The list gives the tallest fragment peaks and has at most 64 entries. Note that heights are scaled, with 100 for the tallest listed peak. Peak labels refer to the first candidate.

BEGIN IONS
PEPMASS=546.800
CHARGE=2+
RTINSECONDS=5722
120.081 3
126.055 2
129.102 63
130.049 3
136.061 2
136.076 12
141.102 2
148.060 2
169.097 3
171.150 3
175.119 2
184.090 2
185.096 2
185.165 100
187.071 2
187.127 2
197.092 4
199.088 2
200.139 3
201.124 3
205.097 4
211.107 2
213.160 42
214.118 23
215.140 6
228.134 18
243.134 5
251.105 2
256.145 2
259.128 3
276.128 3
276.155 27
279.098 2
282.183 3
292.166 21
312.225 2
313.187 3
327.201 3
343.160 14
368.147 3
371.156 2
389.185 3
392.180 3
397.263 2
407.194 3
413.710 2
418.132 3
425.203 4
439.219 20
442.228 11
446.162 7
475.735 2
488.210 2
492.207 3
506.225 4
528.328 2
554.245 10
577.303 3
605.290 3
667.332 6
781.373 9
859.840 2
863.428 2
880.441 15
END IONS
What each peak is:
ion	m/z
y1	148.060
y2	276.155
y3	439.219
y4	554.245
y5	667.332
y6	781.373
y7	880.441
b2	213.160
b3	312.225
y1-H2O	130.049
y2-NH3	259.128
a2	185.165
int(NL-CO)	200.139
int(VN)	214.118
int(NL)	228.134
int(DY)	279.098
int(YK)	292.166
int(VVN)	313.187
int(VNL)	327.201
int(NLD)	343.160
int(LDY)	392.180
int(DYK)	407.194
int(VNLD)	442.228
int(NLDY)	506.225
imm. Y	136.076
Likeliest peptide: LVVNLDYKE (very high)
PTMs: none | Chemical formula: C50H81N11O16 | Calculated mass: 1091.5863 Da | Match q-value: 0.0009 | From protein: Allergen Asp f 4 (AFUA_2G03830, O60024) | Order not fixed by the main ion series: L1-V2

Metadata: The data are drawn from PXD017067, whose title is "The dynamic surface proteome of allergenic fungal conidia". The peptides result from digestion with trypsin. Run on Q Exactive.